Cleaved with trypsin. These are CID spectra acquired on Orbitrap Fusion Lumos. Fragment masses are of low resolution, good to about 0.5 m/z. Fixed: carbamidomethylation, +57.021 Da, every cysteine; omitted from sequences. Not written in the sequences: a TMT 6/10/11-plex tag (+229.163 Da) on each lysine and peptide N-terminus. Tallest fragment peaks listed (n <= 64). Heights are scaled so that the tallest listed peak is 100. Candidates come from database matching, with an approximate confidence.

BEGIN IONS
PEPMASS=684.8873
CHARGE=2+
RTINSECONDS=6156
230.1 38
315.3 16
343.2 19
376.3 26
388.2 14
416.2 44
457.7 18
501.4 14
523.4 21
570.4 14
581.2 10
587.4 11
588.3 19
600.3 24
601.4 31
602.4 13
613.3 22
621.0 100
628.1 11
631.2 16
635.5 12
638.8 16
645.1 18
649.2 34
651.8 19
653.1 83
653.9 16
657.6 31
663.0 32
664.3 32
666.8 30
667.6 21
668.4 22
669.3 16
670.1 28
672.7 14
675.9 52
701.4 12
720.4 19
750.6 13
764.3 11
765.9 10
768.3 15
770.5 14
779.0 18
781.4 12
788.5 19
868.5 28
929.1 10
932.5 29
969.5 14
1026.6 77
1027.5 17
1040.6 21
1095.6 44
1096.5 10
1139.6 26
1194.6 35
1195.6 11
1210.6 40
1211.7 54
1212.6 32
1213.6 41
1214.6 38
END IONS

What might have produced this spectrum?
LGTSLSSGYVR, probability 99%

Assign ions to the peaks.
ion	m/z
a1	315.3
b1	343.2
b3	501.4
b4-H2O	570.4
y5	581.2
b4	588.3
y6	668.4
precursor-H2O^2+	675.9
b5	701.4
b6-H2O	770.5
y7	781.4
b6	788.5
y8	868.5
b8	932.5
y9	969.5
y10	1026.6
y10 isotope	1027.5
b9	1095.6
b9 isotope	1096.5
b10	1194.6
b10 isotope	1195.6

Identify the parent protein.
Phosphatidylinositol-glycan-specific phospholipase D (Gpld1, O70362), residues 643 to 653.

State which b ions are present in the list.
b1, b3, b4, b5, b6, b8, b9 and b10.